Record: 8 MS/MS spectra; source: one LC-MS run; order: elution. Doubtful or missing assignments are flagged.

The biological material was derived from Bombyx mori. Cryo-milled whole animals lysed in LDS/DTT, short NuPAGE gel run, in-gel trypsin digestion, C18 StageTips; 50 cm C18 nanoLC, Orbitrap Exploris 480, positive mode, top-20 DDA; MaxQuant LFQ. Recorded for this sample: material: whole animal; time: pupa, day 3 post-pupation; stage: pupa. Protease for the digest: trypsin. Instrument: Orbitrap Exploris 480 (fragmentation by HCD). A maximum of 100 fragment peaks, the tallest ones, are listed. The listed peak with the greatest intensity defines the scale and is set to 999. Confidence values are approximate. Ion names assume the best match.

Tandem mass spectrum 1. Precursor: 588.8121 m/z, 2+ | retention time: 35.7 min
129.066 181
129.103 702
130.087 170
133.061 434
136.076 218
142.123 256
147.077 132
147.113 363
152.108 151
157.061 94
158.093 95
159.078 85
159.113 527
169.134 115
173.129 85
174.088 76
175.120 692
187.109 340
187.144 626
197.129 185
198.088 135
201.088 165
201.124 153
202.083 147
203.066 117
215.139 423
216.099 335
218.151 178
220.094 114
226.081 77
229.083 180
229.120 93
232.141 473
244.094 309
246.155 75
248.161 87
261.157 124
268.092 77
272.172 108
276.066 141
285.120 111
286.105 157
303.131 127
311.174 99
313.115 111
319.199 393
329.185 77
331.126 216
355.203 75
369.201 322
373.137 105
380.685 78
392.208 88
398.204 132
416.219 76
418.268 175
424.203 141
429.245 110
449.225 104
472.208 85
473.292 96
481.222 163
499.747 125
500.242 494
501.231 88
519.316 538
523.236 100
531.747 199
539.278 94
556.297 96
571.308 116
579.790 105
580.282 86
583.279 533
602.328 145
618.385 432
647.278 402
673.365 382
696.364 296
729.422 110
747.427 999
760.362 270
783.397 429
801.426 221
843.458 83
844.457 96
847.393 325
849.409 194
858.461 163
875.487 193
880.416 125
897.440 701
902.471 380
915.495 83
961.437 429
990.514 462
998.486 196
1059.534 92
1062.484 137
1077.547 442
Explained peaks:
- 129.103: y1-H2O
- 130.087: y1-NH3
- 147.113: y1
- 159.113: a2
- 187.109: b2
- 201.124: y2-NH3
- 218.151: y2
- 313.115: SN[+0.9840]Q-H2O internal
- 319.199: y3
- 331.126: SN[+0.9840]Q internal
- 373.137: N[+0.9840]QE internal
- 418.268: y4
- 429.245: y8-H2O++
- 472.208: N[+0.9840]QEV internal
- 519.316: y5
- 539.278: y10++
- 618.385: y6
- 729.422: y7-H2O
- 747.427: y7
- 858.461: y8-NH3
- 875.487: y8
- 990.514: y9
- 1059.534: y10-H2O
- 1077.547: y10
Hits:
1. VSN[+0.9840]QEVTVTAK (0.99)
Mods: deamidation on N3
Formula: C49H85N13O20
Precursor error: +5.3 ppm
Residues the ladder does not order: none

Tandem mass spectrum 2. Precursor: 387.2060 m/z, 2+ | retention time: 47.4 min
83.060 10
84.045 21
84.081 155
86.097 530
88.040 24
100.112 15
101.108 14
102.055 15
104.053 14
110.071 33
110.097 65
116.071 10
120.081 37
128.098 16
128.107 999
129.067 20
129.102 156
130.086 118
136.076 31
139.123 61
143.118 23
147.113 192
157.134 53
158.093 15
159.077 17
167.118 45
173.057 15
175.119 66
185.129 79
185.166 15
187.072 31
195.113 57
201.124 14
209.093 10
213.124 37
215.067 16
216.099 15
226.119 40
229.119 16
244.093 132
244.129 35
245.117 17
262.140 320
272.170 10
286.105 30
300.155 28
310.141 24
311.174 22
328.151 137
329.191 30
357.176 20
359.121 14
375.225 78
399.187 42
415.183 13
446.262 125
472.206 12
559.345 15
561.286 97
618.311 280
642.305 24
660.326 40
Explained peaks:
- 84.081: K-NH3 immonium
- 86.097: L/I immonium
- 88.040: D immonium
- 101.108: K immonium
- 128.107: a1
- 129.102: y1-H2O
- 130.086: y1-NH3
- 147.113: y1
- 159.077: DA-CO internal
- 173.057: GD internal
- 185.129: a2
- 187.072: DA internal
- 195.113: b2-H2O
- 201.124: ID-CO internal
- 213.124: b2
- 229.119: ID internal
- 244.093: GDA internal
- 244.129: y2-H2O
- 262.140: y2
- 300.155: a3
- 310.141: b3-H2O
- 328.151: b3
- 357.176: GDAI internal
- 375.225: y3
- 399.187: b4
- 415.183: DAID internal
- 446.262: y4
- 561.286: y5
- 618.311: y6
Hits:
1. [+42.0106]-LGDAIDK (0.90)
Mods: acetylation on the N-terminus
Formula: C33H56N8O13
Precursor error: +1.0 ppm
Organism: Bombyx mori
Residues the ladder does not order: none

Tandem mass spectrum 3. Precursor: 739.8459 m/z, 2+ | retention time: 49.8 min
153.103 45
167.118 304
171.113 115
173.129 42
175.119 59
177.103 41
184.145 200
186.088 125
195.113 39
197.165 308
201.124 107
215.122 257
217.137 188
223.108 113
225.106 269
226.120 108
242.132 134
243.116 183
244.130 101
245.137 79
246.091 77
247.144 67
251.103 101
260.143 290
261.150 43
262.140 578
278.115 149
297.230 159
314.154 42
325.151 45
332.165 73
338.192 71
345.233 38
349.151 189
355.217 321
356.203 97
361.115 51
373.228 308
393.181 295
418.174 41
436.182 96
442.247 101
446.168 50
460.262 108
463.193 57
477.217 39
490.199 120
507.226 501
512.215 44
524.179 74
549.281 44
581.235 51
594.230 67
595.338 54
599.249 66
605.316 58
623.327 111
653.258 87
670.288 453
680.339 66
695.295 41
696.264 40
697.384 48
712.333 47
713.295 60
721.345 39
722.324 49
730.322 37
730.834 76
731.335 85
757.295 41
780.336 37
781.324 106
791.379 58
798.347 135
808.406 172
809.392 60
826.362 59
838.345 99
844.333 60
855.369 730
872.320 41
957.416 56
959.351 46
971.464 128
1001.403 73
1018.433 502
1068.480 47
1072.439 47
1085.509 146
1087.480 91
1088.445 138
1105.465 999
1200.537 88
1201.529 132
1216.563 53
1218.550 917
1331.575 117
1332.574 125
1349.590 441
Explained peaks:
- 173.129: LS-CO internal
- 186.088: GQ internal
- 201.124: LS internal
- 223.108: SY-CO internal
- 242.132: b2-H2O
- 243.116: b2-NH3
- 244.130: y2-H2O
- 246.091: NM internal
- 251.103: SY internal
- 260.143: b2
- 262.140: y2
- 278.115: YN internal
- 332.165: b6-NH3++
- 345.233: a3
- 349.151: YGQ internal
- 355.217: b3-H2O
- 356.203: b3-NH3
- 373.228: b3
- 393.181: y3
- 436.182: SYGQ internal
- 442.247: b4-H2O
- 460.262: b4
- 463.193: GQYN internal
- 490.199: y4-NH3
- 507.226: y4
- 512.215: YGQY internal
- 524.179: YNMD internal
- 605.316: b5-H2O
- 623.327: b5
- 653.258: y5-NH3
- 670.288: y5
- 680.339: b6
- 730.834: precursor-NH3++
- 731.335: precursor-NH3++ isotope
- 780.336: y6-H2O
- 781.324: y6-NH3
- 791.379: b7-NH3
- 798.347: y6
- 808.406: b7
- 838.345: y7-NH3
- 855.369: y7
- 971.464: b8
- 1001.403: y8-NH3
- 1018.433: y8
- 1068.480: b9-NH3
- 1085.509: b9
- 1088.445: y9-NH3
- 1105.465: y9
- 1200.537: y10-H2O
- 1201.529: y10-NH3
- 1216.563: b10
- 1218.550: y10
- 1331.575: b11
- 1332.574: y11-NH3
- 1349.590: y11
Hits:
1. KMLSYGQYNMDK picked at isotope +1 (0.99)
Mods: none
Formula: C64H100N16O20S2
Residues the ladder does not order: none

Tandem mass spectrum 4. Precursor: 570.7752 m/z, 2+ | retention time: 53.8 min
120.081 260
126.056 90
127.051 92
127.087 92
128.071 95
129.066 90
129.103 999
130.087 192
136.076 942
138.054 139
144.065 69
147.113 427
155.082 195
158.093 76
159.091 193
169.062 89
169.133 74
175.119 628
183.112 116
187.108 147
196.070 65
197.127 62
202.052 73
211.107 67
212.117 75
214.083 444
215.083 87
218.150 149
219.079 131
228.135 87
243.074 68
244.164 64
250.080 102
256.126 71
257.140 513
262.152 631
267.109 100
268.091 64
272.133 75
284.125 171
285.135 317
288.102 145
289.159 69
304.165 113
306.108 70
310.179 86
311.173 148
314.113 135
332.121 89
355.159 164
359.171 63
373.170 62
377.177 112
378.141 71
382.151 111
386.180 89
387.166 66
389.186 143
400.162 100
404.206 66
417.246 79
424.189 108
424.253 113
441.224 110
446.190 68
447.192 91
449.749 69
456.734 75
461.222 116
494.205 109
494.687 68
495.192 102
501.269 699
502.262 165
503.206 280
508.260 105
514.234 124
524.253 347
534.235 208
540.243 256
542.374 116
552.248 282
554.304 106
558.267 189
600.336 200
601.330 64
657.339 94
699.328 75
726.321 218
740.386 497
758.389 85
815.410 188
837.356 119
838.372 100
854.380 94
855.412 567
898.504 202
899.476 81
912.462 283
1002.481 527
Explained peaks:
- 120.081: F immonium
- 158.093: y1-NH3
- 159.091: W immonium
- 175.119: y1
- 257.140: a2
- 285.135: b2
- 304.165: y2
- 382.151: b3-H2O
- 400.162: b3
- 441.224: y3
- 554.304: y4
- 699.328: b5
- 740.386: y5
- 855.412: y6
- 1002.481: y7
Hits:
1. HFDWLHER picked at isotope +1 (0.99)
Mods: none
Formula: C53H70N16O13
Organism: Bombyx mori
Residues the ladder does not order: none

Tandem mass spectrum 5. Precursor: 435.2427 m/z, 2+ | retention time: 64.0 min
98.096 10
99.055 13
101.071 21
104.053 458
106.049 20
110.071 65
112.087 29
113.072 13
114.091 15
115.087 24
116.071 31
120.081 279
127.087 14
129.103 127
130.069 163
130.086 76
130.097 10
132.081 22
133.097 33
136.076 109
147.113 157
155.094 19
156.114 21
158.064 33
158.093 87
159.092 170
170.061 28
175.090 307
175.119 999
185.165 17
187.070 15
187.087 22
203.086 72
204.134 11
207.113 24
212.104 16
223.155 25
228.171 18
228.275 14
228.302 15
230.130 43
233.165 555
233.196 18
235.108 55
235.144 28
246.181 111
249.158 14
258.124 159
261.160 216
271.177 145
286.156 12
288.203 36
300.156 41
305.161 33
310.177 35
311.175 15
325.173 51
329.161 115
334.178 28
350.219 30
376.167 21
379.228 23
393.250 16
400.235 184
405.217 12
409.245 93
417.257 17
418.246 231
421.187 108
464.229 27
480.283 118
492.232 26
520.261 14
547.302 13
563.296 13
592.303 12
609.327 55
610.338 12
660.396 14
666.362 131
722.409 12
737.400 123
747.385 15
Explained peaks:
- 120.081: F immonium
- 129.103: y1-H2O
- 130.086: y1-NH3
- 136.076: Y immonium
- 147.113: y1
- 233.165: a2
- 261.160: b2
- 300.156: IGE internal
- 310.177: y2
- 592.303: y5-NH3
- 609.327: y5
- 722.409: y6
Hits:
1. FIGELYK (0.40)
2. FIQ[+0.9840]YLGK (0.20)
Different peptides fit this precursor.

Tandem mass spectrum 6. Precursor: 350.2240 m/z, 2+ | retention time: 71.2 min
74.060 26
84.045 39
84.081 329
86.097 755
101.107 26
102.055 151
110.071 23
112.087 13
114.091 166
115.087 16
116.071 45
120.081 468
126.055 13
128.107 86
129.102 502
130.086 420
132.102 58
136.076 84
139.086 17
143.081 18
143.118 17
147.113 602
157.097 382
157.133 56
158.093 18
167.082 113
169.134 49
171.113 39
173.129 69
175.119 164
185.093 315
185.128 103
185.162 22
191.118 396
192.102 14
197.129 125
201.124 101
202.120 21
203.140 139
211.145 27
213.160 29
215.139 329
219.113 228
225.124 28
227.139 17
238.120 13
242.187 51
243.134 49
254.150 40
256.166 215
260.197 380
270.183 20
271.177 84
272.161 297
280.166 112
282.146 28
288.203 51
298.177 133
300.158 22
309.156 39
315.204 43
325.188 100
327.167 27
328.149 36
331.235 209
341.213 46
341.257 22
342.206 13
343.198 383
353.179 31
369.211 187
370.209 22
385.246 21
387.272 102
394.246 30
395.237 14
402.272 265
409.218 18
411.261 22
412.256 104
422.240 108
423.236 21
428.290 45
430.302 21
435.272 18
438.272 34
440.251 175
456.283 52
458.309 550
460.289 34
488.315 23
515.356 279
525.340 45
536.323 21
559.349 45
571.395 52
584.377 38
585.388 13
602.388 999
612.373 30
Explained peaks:
- 84.081: K-NH3 immonium
- 86.097: L/I immonium
- 101.107: K immonium
- 115.087: AA-CO internal
- 129.102: y1-H2O
- 130.086: y1-NH3
- 143.081: AA internal
- 147.113: y1
- 157.097: a2
- 157.133: LA-CO internal
- 167.082: b2-H2O
- 173.129: SL-CO internal
- 185.093: b2
- 185.128: LA internal
- 201.124: SL internal
- 242.187: y2-H2O
- 254.150: SLA-H2O internal
- 256.166: LAA internal
- 260.197: y2
- 270.183: a3
- 272.161: SLA internal
- 280.166: b3-H2O
- 298.177: b3
- 331.235: y3
- 343.198: SLAA internal
- 369.211: b4
- 385.246: y4-NH3
- 402.272: y4
- 412.256: a5
- 422.240: b5-H2O
- 440.251: b5
- 515.356: y5
- 584.377: y6-H2O
- 602.388: y6
Hits:
1. PSLAAIK (0.90)
Mods: none
Formula: C32H58N8O9
Precursor error: +1.1 ppm
Residues the ladder does not order: none

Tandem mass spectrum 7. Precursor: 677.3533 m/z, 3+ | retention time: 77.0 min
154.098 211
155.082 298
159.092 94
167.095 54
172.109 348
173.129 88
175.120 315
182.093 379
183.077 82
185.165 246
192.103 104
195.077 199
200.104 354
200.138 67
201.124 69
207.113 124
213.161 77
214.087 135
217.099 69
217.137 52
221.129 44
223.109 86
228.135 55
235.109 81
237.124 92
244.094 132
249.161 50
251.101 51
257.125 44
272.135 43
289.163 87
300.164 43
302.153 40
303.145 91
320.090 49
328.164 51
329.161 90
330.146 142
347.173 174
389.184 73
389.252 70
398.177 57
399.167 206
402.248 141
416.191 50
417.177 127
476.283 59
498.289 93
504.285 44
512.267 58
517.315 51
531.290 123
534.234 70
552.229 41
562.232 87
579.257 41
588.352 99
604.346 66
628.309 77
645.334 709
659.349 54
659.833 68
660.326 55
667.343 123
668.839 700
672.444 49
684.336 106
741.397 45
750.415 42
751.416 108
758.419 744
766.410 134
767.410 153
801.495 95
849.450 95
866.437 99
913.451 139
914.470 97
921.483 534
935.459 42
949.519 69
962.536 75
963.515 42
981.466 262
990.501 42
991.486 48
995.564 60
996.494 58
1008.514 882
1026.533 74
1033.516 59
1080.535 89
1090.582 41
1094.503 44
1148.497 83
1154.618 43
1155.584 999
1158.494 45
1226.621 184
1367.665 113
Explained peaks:
- 175.120: y1
- 389.252: y3
- 517.315: y4
- 588.352: y5
- 604.346: b5-NH3
- 750.415: b6
- 751.416: y6
- 866.437: y7
- 949.519: b8
- 981.466: y8
- 1080.535: y9
Hits:
1. KHEILEQAVDDYAQTIR picked at isotope +1 (0.90)
Mods: none
Formula: C88H141N25O30
Residues the ladder does not order: K1-E6, Q7-A8, T15-I16

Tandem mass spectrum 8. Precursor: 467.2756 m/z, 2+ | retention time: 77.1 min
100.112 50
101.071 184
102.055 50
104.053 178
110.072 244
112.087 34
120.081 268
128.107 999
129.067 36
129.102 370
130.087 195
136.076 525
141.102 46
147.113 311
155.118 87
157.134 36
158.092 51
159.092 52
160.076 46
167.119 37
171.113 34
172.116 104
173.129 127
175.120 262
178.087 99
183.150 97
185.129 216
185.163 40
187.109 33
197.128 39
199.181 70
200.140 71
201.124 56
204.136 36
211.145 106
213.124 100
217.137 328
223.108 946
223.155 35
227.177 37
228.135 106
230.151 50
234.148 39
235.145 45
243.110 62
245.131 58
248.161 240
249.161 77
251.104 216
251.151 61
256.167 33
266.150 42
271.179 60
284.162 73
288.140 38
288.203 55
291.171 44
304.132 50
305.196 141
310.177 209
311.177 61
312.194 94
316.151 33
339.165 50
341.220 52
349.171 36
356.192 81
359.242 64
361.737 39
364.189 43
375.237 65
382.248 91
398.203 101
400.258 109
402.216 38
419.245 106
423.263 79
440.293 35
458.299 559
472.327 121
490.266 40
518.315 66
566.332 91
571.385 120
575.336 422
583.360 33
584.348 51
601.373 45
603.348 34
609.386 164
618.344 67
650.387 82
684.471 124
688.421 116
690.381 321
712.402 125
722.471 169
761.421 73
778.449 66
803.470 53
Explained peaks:
- 101.071: Q immonium
- 128.107: a1
- 129.102: y1-H2O
- 130.087: y1-NH3
- 136.076: Y immonium
- 147.113: y1
- 256.167: a2
- 266.150: b2-H2O
- 284.162: b2
- 310.177: y2
- 341.220: NII internal
- 356.192: QNI internal
- 398.203: b3
- 423.263: y3
- 650.387: y5
- 761.421: y6-NH3
- 778.449: y6
Hits:
1. [+42.0106]-IQNIIYK (0.75)